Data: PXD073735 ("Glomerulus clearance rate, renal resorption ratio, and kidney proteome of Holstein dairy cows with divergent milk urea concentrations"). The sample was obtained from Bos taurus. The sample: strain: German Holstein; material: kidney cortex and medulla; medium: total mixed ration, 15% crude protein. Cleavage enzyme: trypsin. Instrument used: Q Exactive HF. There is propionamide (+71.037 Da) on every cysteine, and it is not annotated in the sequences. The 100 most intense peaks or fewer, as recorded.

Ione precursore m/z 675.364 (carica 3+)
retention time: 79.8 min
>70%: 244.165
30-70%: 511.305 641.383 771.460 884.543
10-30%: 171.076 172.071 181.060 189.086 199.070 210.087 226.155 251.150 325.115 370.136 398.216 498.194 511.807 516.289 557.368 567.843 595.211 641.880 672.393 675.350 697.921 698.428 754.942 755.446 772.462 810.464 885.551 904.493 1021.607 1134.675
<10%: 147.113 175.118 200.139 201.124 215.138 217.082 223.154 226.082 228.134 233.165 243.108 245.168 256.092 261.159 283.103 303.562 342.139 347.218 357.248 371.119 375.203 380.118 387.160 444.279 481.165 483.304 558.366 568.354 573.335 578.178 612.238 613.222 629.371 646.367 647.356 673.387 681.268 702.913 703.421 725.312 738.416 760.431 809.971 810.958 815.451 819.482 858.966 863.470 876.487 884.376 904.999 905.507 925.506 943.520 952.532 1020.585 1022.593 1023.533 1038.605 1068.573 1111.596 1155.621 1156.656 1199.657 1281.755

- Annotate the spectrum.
  147.113 = y_1 | 172.071 = GN internal | 189.086 = a_2 | 199.070 = b_2-H2O | 200.139 = NI-CO internal | 201.124 = LS internal | 217.082 = b_2 | 223.154 = LH-CO internal | 226.155 = y_2-H2O | 228.134 = NI internal | 233.165 = IF-CO internal | 243.108 = NQ internal | 244.165 = y_2 | 245.168 = y_2 13C | 251.150 = LH internal | 256.092 = b_3-H2O | 261.159 = IF internal | 357.248 = y_3 | 370.136 = b_4-H2O | 371.119 = b_4-NH3 | 375.203 = NIF internal | 387.160 = SGNQ internal | 398.216 = FLH internal | 444.279 = y_4 | 498.194 = b_5-H2O | 511.305 = y_9^2 | 511.807 = y_9^2 13C | 557.368 = y_5 | 558.366 = y_5 13C | 567.843 = y_10^2 | 612.238 = b_6-H2O | 613.222 = b_6-NH3 | 641.383 = y_11^2 | 641.880 = y_11^2 13C | 672.393 = y_6 | 697.921 = y_12^2 | 698.428 = y_12^2 13C | 725.312 = b_7-H2O | 754.942 = y_13^2 | 755.446 = y_13^2 13C | 771.460 = y_7 | 772.462 = y_7 13C | 809.971 = y_14-H2O^2 | 810.464 = y_14-NH3^2 | 884.543 = y_8 | 885.551 = y_8 13C | 904.493 = y_16^2 | 904.999 = y_16^2 13C | 905.507 = y_16^2 13C2 | 1021.607 = y_9 | 1134.675 = y_10 | 1281.755 = y_11

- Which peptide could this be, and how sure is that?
  ESGNQNIFLHIVDLSLPK
Confidence: near certain, 99%